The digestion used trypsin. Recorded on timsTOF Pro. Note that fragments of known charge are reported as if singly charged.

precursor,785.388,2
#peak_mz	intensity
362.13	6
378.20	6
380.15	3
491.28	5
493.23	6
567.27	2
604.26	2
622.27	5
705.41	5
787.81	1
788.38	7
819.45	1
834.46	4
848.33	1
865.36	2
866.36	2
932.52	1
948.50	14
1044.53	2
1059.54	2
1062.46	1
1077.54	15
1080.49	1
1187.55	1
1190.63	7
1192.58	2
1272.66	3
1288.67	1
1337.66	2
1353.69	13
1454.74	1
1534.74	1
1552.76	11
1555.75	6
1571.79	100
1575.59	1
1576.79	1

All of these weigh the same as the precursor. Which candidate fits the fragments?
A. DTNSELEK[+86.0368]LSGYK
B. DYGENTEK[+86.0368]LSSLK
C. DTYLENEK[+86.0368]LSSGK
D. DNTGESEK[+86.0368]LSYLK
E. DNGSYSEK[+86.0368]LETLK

Option C: DTYLENEK[+86.0368]LSSGK.

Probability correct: 90%
Annotated peaks:
362.13,b3-H2O
378.20,y4
380.15,b3
491.28,y5
493.23,b4
604.26,b5-H2O
622.27,b5
705.41,y6
834.46,y7
848.33,b7-NH3
865.36,b7
948.50,y8
1059.54,y9-H2O
1062.46,b8-NH3
1077.54,y9
1190.63,y10
1192.58,b9
1353.69,y11
1454.74,y12